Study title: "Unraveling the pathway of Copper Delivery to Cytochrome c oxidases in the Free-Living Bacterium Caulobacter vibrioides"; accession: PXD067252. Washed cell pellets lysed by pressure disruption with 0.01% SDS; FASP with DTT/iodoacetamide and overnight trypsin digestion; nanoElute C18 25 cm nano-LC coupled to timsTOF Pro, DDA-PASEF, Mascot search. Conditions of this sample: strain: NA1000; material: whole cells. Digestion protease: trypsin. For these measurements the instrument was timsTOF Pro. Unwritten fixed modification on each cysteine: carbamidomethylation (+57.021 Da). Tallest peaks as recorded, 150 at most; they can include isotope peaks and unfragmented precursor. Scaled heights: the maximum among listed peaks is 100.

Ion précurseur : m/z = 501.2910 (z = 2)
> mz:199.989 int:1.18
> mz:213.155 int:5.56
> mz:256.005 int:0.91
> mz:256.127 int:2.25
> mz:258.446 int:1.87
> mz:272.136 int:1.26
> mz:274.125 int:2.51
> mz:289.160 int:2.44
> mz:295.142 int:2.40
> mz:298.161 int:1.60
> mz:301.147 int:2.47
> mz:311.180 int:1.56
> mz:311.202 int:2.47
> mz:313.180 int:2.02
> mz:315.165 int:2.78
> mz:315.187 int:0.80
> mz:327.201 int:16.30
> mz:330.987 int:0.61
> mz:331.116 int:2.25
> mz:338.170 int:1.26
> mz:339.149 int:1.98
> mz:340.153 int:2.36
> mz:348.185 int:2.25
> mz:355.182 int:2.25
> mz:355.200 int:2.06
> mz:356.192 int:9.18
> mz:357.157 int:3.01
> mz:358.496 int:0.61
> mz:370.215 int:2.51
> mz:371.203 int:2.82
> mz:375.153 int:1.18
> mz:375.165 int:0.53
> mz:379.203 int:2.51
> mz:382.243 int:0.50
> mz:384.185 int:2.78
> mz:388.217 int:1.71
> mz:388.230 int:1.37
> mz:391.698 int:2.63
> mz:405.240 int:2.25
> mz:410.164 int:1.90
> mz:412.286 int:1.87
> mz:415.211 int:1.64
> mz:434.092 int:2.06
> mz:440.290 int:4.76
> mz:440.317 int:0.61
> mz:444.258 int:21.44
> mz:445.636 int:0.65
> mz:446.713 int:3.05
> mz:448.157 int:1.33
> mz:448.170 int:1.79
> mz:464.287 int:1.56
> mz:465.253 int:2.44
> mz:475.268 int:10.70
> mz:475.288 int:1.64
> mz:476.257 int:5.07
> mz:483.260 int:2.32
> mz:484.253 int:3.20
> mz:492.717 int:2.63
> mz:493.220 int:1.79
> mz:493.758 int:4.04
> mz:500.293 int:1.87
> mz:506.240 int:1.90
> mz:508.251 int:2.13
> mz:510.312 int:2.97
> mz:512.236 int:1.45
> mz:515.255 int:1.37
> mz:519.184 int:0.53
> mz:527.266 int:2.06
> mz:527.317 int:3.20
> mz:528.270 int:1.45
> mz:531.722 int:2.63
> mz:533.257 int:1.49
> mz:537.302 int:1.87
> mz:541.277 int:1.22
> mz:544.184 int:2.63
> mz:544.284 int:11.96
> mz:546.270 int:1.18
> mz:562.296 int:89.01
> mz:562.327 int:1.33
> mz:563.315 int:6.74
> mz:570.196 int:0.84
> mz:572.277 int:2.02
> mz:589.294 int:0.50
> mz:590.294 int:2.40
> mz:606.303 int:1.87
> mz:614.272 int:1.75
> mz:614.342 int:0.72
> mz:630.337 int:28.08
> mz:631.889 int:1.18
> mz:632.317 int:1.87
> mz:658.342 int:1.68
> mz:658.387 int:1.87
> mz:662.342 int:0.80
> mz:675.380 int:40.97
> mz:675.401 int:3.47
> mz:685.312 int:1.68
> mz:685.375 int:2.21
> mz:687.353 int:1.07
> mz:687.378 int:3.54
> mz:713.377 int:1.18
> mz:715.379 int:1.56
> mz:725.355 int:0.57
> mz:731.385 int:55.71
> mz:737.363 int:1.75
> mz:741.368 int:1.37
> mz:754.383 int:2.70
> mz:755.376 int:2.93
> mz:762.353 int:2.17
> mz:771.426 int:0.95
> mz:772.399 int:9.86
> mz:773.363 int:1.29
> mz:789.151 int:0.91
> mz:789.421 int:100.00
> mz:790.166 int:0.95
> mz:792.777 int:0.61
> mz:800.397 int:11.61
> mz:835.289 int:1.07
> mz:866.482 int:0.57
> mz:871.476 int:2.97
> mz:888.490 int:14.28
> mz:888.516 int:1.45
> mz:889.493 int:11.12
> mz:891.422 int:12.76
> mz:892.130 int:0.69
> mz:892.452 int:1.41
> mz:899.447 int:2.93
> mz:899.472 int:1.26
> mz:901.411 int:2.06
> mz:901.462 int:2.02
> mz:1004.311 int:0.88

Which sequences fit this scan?
IVNISSVGGR (99%)

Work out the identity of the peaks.
272.14 = y3-NH3 | 289.16 = y3 | 315.17 = internal NIS | 327.20 = b3 | 371.20 = y4-NH3 | 388.23 = y4 | 440.29 = b4 | 475.27 = y5 | 527.32 = b5 | 544.28 = y6-H2O | 562.30 = y6 | 614.34 = b6 | 658.34 = y7-NH3 | 675.38 = y7 | 772.40 = y8-NH3 | 789.42 = y8 | 871.48 = y9-NH3 | 888.49 = y9 | 889.49 = y9 13C

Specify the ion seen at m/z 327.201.
m/z 327.201 is b3: the first 3 residues (IVN), charge 1+.